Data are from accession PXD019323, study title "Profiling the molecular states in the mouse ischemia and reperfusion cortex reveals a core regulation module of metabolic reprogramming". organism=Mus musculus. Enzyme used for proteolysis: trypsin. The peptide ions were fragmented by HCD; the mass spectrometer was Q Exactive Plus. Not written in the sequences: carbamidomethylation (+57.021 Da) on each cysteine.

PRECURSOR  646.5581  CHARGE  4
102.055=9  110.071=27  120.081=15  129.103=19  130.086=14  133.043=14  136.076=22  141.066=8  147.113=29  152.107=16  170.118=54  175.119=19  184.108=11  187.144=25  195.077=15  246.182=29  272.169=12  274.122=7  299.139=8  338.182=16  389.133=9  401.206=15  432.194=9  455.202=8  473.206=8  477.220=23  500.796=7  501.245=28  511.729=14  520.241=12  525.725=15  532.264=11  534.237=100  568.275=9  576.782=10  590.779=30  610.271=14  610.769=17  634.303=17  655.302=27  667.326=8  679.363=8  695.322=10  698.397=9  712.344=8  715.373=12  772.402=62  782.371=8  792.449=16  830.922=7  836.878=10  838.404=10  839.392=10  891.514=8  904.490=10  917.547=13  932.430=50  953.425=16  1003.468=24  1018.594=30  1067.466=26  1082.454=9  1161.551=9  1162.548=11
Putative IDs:
1) TGVHHYSGNNIELGTACGK[+86.0368]YYR (0.90)
PTMs: hydroxyisobutyrylation on K19
Elemental formula: C112H167N33O36S
Calculated mass: 2582.1972 Da
Bonds covered: 16 of 21
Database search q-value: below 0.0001
Source protein: Large ribosomal subunit protein eL30 (Rpl30, P62889)
Protein's organism: Mus musculus
Observed mass: 2582.203 Da
Annotated peaks:
y1+ 175.12
y2+ 338.18
y3+ 501.25
y4+ 715.37
y5+ 772.40
y6+ 932.43
y7+ 1003.47
y9+ 1161.55
b5+ 532.26
b6+ 695.32
b7+ 782.37
b8+ 839.39
b9+ 953.43
b9++ 477.22
b10+ 1067.47
b10++ 534.24
b11++ 590.78
b12++ 655.30
b2-H2O+ 141.07
b10-NH3++ 525.73
b11-H2O+ 1162.55
int. ELGT 401.21
int. CGK[+86.0368] 432.19
immonium E 102.06
immonium H 110.07
immonium C(cam) 133.04
immonium Y 136.08